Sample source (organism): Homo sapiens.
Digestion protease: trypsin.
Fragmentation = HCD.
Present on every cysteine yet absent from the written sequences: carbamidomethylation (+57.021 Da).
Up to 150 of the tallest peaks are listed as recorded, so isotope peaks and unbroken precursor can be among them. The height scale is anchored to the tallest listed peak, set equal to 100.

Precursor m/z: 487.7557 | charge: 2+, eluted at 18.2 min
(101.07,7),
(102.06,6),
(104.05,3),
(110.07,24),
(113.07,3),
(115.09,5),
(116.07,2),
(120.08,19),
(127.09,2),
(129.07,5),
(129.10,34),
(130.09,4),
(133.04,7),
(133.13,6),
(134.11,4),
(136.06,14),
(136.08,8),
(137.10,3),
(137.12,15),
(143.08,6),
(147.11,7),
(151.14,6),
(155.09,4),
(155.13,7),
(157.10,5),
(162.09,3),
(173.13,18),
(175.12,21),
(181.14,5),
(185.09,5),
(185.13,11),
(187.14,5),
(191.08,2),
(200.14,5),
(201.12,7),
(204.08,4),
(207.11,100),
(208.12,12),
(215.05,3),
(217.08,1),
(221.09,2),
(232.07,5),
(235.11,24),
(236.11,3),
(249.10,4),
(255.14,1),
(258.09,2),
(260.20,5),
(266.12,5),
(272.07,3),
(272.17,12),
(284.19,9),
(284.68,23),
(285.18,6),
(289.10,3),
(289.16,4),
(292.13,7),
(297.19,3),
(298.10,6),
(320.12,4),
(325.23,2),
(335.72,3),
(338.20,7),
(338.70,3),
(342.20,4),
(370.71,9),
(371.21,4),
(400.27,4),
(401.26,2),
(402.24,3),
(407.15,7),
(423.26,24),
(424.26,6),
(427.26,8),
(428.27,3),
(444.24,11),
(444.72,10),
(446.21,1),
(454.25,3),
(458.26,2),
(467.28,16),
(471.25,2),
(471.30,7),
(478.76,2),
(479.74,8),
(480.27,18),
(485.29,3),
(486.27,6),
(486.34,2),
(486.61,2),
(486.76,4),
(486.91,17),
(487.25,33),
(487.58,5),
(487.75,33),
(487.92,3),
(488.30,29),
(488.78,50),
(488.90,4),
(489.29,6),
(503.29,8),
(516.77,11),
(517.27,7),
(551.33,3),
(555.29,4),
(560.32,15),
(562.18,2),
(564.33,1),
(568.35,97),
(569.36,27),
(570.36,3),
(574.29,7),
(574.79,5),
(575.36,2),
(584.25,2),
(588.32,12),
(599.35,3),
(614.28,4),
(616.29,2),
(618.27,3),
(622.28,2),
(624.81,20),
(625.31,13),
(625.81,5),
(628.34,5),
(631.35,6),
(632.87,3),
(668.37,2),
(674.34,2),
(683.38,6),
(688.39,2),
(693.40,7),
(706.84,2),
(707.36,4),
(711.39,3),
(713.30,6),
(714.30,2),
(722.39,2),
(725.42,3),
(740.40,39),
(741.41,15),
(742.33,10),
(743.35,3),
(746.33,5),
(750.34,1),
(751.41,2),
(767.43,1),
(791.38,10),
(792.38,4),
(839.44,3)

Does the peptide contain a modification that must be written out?
No modification to report.

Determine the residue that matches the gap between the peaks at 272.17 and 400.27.
The spacing of 128.10 matches lysine (K), whose residue mass is 128.09.

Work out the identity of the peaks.
y1 +R (175.12), y2 +P (272.17), y3 +K (400.27), y4 +A (471.30), y5 +P (568.35), y5 2+ (284.68), y6 +D (683.38), y6 2+ (342.20), y7 +G (740.40), y7 2+ (370.71), y8 2+ +F (444.24), b2 +SF (235.11), b3 +G (292.13), b4 +D (407.15), y2-NH3 (255.14), y5-NH3 (551.33), y7-H2O (722.39), a2 (207.11), precursor 2+ (487.75), internal AK (200.14), internal PAK (297.19), internal FGD (320.12), F immonium (120.08), a2 iso1 (208.12), b2 iso1 (236.11), y5 2+ iso1 (285.18), y7 2+ iso1 (371.21), y5 iso1 (569.36), y5 iso2 (570.36), y7 iso1 (741.41)

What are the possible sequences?
SFGDPAKPR
Confidence in the match: 99%

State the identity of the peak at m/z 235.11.
At m/z 235.11: b2, corresponding to the first 2 residues (SF), charge 1+.

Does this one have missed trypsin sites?
No, none.